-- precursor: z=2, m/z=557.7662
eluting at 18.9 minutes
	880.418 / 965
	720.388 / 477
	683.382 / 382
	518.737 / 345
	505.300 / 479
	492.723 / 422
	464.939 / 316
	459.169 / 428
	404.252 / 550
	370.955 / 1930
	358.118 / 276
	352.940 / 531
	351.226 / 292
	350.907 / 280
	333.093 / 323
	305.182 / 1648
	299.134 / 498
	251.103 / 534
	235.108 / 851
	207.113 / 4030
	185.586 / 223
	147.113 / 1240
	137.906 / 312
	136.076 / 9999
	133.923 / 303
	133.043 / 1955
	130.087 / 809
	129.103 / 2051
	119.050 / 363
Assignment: YAC(+57.02)SQTVSAK
Estimated confidence: very high
Chemical formula: C46H75N13O17S
Theoretical neutral mass: 1113.5125 Da
Precursor error: +4.8 ppm
Measured neutral mass: 1113.518 Da
Interpreted peaks:
129.103	y1-H2O
130.087	y1-NH3
133.043	imm. C(cam)
136.076	imm. Y
147.113	y1
207.113	a2
235.108	b2
305.182	y3
404.252	y4
505.300	y5
720.388	y7
880.418	y8

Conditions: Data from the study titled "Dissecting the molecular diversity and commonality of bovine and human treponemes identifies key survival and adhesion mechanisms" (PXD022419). The proteins were cleaved with trypsin. Instrument = Q Exactive.